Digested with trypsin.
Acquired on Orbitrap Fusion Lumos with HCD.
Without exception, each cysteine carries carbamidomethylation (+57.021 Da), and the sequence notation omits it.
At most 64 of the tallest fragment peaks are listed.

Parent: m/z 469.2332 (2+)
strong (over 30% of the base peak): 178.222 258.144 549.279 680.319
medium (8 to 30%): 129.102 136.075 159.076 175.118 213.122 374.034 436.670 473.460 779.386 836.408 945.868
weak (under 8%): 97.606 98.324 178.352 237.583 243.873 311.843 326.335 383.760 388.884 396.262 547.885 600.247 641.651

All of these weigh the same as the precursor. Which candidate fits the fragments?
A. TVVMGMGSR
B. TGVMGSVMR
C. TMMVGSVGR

The answer is B, TGVMGSVMR.

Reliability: 99%
Labelled peaks: 175.118 y1 | 549.279 y5 | 680.319 y6 | 779.386 y7 | 836.408 y8 | 159.076 b2 | 258.144 b3